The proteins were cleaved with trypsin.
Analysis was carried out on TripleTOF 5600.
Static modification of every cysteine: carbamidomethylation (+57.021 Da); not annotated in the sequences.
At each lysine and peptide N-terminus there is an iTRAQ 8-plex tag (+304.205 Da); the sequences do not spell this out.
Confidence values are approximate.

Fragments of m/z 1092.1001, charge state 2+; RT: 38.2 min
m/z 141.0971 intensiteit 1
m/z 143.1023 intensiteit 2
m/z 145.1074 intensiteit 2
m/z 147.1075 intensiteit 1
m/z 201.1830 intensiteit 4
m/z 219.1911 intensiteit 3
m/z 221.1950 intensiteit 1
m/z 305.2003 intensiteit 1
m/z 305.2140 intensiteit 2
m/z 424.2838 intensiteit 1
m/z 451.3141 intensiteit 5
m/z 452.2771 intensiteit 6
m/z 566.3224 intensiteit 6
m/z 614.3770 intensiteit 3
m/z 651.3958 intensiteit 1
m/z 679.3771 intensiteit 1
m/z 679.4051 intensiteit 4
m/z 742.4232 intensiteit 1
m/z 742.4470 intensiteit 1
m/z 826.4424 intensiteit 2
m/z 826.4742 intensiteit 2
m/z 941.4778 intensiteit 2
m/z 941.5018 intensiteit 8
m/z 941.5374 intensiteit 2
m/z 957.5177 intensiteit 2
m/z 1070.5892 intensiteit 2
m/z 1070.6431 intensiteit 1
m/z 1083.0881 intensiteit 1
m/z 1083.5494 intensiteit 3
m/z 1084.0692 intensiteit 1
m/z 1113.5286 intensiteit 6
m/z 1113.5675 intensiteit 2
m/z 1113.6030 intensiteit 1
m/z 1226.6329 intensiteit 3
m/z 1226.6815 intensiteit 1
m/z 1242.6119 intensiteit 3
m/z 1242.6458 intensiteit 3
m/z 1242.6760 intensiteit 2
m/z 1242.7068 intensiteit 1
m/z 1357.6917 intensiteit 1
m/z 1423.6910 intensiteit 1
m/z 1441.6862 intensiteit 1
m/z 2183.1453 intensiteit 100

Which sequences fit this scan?
FNLFDGDISQQYK
Chance of being right: 0.99

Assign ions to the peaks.
prec: 2183.15
b5: 941.50
b1: 452.28
b2: 566.32
y1: 451.31
b3: 679.41
prec-NH3^2+: 1083.55
y2: 614.38
b8: 1226.63
b7: 1113.57
b4: 826.47
y5: 957.52
y8: 1242.68
tag ion: 305.21
a1: 424.28
y3: 742.45
prec-H2O^2+: 1083.09
b10-H2O: 1423.69
y9: 1357.69

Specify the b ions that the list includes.
b1, b2, b3, b4, b5, b7 and b8.

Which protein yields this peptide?
Bet v I/Major latex protein domain-containing protein (Ahy_A08g040489, A0A445BZQ8), residues 86 to 98 (not unique: other genes encoding it, 2).

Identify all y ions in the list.
y1, y2, y3, y5, y8 and y9.

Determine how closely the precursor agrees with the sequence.
Using the theoretical m/z of 1092.0833, one obtains an error of +15.4 ppm.